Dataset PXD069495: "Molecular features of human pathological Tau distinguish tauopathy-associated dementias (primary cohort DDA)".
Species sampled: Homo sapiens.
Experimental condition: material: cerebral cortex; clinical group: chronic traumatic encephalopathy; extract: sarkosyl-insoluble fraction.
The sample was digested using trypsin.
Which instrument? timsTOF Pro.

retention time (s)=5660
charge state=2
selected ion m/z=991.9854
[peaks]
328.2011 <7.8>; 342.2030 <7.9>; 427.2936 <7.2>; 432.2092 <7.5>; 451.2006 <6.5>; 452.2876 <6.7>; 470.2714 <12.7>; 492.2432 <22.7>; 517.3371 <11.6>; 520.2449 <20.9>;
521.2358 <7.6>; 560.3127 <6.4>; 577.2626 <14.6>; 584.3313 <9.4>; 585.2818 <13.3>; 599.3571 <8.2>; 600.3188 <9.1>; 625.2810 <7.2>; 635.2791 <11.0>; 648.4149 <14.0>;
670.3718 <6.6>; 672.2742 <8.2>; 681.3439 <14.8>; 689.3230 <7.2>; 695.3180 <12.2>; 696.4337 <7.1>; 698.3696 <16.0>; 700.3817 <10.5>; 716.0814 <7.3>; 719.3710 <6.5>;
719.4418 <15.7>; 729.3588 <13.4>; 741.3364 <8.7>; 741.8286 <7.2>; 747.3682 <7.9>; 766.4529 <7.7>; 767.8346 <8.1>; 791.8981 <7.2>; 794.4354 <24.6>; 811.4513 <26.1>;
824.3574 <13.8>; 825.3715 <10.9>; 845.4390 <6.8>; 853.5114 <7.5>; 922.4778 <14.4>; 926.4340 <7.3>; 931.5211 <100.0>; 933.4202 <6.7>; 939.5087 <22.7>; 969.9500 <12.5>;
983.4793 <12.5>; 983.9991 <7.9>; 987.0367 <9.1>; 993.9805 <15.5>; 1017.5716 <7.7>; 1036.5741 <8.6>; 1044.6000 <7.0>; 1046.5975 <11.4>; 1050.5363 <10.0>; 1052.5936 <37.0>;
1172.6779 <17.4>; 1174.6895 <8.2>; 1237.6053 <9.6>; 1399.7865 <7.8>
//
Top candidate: DFSGIGGLGELLESSSEASK
Estimated probability: 90%
Modified residues: none
Monoisotopic mass: 1981.9480 Da
Precursor mass error: +4.1 ppm
Bond coverage: 6 of 19
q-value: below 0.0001
Source protein: Sodium channel protein type 3 subunit alpha (SCN3A, Q9NY46)
Protein's organism: Homo sapiens
Precursor neutral mass: 1981.956 Da
Assigned peaks: {"a5": 492.2432, "b5": 520.2449, "b6": 577.2626, "y7": 695.3180, "a8": 719.3710, "b8-H2O": 729.3588, "b8": 747.3682, "y8": 824.3574, "b10": 933.4202, "prec-NH3++": 983.4793, "y10": 1050.5363}
Likely co-fragmented peptide: LLDLENIQIPDAPPPIPK (2+, m/z 992.06): b3 342.2030, b5 584.3313, b6 698.3696, y7 719.4418, b7 811.4513, y9 931.5211, b9 1052.5936